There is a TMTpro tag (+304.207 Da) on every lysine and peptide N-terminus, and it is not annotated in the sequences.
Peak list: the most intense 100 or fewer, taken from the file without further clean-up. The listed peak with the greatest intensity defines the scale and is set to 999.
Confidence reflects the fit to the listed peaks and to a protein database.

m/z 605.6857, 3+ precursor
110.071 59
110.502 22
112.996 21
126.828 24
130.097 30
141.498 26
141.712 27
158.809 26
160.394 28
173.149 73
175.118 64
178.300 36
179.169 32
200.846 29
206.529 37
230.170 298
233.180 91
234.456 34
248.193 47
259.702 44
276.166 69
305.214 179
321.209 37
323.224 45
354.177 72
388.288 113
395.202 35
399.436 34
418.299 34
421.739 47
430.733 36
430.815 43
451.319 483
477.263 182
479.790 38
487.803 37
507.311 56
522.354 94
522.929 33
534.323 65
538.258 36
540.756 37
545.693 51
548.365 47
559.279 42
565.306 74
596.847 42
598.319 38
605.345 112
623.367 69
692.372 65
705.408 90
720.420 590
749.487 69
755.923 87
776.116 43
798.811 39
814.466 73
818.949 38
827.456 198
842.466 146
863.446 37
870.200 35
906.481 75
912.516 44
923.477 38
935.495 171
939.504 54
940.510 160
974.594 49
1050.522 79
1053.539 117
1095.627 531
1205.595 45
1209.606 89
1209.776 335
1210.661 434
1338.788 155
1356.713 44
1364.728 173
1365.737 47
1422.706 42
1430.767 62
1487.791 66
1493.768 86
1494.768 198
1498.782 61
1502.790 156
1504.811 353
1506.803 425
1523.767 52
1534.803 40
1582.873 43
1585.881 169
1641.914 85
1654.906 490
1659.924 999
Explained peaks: cleaved tag = 305.214, y1 = 451.319, b2 = 477.263, b6++ = 596.847, y3 = 623.367, y4 = 720.420, y6 = 906.481, b5 = 1095.627, y7 = 1338.788, b8 = 1364.728, b8 13C = 1365.737
Sequence: GDKGEPGDK
Match confidence: 90%
Modified residues: only the fixed ones
Formula: C60[13C]21H134N14[15N]6O25
Calculated mass: 1814.0356 Da
Mass error: -0.2 ppm
Matched intensity: 23%
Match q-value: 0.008
Protein match: Collagen alpha-2(I) chain (Col1a2, Q01149)
Taxon: Mus musculus
Observed mass: 1814.035 Da

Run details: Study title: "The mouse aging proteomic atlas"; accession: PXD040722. Source organism: Mus musculus. The sample: strain: C57BL/6J; genotype: wild type; mixed in run: ages 6, 15, 24 and 30 months. Digestion enzyme: trypsin. For these measurements the instrument was Orbitrap Fusion Lumos.